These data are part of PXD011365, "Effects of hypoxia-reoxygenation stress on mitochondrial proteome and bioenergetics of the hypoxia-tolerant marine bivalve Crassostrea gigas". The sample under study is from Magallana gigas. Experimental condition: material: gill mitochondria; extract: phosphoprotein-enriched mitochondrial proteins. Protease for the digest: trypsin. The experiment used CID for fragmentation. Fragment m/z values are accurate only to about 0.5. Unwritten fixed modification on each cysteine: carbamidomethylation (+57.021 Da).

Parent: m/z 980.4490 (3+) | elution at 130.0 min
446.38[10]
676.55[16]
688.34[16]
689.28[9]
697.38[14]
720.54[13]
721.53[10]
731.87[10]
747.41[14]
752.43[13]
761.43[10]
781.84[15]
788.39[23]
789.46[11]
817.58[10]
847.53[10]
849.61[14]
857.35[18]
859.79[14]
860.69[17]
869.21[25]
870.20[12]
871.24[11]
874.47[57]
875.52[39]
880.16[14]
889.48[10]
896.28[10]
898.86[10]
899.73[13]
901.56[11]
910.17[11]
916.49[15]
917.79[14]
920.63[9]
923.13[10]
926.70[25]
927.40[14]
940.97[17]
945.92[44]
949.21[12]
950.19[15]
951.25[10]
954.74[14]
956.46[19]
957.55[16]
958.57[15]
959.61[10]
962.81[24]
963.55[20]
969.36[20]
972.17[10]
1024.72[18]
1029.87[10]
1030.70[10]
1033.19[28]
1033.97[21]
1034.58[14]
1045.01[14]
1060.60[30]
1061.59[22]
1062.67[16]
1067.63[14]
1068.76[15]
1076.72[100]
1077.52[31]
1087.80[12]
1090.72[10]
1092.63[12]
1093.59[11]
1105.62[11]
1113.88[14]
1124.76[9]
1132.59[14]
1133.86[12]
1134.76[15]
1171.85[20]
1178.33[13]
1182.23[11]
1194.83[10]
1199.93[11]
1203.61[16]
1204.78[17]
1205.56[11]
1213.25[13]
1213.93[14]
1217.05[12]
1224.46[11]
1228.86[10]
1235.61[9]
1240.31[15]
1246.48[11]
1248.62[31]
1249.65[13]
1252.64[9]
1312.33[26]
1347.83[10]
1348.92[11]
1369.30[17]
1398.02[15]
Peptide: GVSSIACISVNDPFVM(ox)DAWGENQGANGK
Reliability: 99%
Next best: none close
PTMs: oxidation on M16
Molecular formula: C124H191N35O44S2
Matched intensity: 28%
Backbone bonds with an ion: 13 of 27
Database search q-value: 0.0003
From protein: Peroxiredoxin-5 (CGI_10027917, K1R7F8)
Residues: 66-93
Peak assignments: 446.38 y5; 688.34 y7 +NQ; 817.58 y8 +E; 874.47 y9 +G; 1060.60 y10 +W; 1246.48 y12 +DA; 869.21 y16^2; 926.70 y17^2 +D; 1033.19 y19^2 +VN; 1076.72 y20^2 +S; 1213.25 y22^2 +CI; 1248.62 y23^2 +A; 1348.92 y25^2 +SI; 788.39 b8; 1203.61 b12; 847.53 b16^2 or a9; 689.28 y7 iso1; 789.46 b8 iso1; 1061.59 y10 iso1